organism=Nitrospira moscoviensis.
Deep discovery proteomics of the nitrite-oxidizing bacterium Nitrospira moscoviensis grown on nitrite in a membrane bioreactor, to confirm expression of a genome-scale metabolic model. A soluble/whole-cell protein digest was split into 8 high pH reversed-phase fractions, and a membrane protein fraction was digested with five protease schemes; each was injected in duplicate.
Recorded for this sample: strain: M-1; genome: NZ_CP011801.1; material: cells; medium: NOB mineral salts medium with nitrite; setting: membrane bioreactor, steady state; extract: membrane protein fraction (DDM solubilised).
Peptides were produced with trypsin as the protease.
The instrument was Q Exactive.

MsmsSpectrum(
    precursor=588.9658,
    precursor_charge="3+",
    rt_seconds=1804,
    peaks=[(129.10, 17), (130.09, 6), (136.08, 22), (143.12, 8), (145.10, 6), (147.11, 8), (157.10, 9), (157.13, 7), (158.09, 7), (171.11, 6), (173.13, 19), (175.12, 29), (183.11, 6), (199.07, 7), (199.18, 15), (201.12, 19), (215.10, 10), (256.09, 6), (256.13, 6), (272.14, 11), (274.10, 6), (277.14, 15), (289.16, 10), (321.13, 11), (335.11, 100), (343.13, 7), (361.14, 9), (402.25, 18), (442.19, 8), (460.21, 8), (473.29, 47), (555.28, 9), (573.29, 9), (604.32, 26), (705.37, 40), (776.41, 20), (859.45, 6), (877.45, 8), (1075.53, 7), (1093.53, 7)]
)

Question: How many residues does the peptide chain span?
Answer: A total of 17 residues.

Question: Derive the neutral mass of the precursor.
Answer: 1763.876 Da, the result of (m/z minus 1.00728) times 3.

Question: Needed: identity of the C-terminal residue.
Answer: Arginine [R].

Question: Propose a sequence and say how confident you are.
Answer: LSGTDVVDTTATMALNR (very high)

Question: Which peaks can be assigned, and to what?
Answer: 175.12 y1 | 289.16 y2 | 402.25 y3 | 473.29 y4 | 604.32 y5 | 705.37 y6 | 776.41 y7 | 877.45 y8 | 1093.53 y10 | 201.12 b2 | 573.29 b6 | 158.09 y1-NH3 | 272.14 y2-NH3 | 859.45 y8-H2O | 1075.53 y10-H2O | 183.11 b2-H2O | 555.28 b6-H2O | 173.13 a2 | 215.10 internal DV | 256.09 internal GTD-H2O | 274.10 internal GTD | 361.14 internal SGTD

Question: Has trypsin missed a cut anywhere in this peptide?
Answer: Missed sites: 0.

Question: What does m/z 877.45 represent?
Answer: The m/z 877.45 peak is y8, meaning the last 8 residues (TATMALNR), charge 1+.

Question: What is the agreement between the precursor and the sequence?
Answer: The deviation from the calculated m/z of 588.9647 is +1.8 ppm.

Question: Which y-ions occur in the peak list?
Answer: y1, y2, y3, y4, y5, y6, y7, y8 and y10.